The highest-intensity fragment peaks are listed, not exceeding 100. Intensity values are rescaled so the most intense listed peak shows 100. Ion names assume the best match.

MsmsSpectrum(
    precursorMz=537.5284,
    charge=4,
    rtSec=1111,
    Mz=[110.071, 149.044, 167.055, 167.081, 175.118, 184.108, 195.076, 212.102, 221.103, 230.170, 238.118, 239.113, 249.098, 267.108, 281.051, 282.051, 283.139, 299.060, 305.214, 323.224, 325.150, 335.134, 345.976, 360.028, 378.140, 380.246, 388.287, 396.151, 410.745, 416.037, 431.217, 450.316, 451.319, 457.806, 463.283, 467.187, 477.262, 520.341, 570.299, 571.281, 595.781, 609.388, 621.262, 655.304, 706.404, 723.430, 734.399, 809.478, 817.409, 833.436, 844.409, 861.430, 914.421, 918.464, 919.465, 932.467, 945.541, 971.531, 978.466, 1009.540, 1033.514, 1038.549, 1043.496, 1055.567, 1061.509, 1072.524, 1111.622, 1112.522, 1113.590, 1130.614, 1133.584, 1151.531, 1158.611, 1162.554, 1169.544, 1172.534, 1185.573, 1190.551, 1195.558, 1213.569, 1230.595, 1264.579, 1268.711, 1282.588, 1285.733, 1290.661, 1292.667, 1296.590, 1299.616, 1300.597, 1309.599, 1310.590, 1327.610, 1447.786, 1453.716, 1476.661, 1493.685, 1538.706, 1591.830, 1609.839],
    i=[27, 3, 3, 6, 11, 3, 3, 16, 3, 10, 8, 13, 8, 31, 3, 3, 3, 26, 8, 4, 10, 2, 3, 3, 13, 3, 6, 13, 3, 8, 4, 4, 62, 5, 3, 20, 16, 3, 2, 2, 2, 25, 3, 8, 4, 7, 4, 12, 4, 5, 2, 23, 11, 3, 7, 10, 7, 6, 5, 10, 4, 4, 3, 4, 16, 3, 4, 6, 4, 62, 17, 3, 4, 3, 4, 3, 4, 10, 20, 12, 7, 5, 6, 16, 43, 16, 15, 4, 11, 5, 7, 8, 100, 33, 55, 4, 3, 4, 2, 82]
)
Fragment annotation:
| m/z | ion |
|---|---|
| 451.319 | y1 +K[TMTpro] |
| 609.388 | y3 +AS |
| 723.430 | y4 +N |
| 410.745 | y5++ +P |
| 267.108 | b2 +HE |
| 396.151 | b3 +E |
| 467.187 | b4 +A |
| 621.262 | b6 +PG |
| 914.421 | b8 +HR |
| 1112.522 | b10 +PT |
| 1213.569 | b11 +T |
| 1327.610 | b12 +N |
| 1538.706 | b14 +PN |
| 520.341 | y2-H2O |
| 706.404 | y4-NH3 |
| 249.098 | b2-H2O |
| 378.140 | b3-H2O |
| 1195.558 | b11-H2O |
| 1309.599 | b12-H2O |
| 1310.590 | b12-NH3 |
| 655.304 | b12-H2O++ |
| 239.113 | a2 |
| 1185.573 | a11 |
| 1299.616 | a12 |
| 283.139 | internal PNA |
| 110.071 | immonium H |
| 305.214 | intact tag |
Top hit: HEEAPGHRPTTNPNASK[TMTpro]
Conf.: 0.99
Elemental formula: C84[13C]7H144N28[15N]2O30
Calculated monoisotopic mass: 2146.0840 Da
Matched intensity: 38%
Backbone bonds with an ion: 11 of 16
Observed mass: 2146.084 Da
Residues the ladder does not order: H1-E2, P5-G6, H7-R8, P9-T10, A15-S16

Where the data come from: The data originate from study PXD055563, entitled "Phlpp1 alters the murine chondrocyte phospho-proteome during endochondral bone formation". Organism: Mus musculus. Recorded for this sample: material: chondrocytes; extract: total protein (unenriched); fraction: 10. The peptides result from digestion with trypsin. The instrument in this experiment was Orbitrap Fusion Lumos.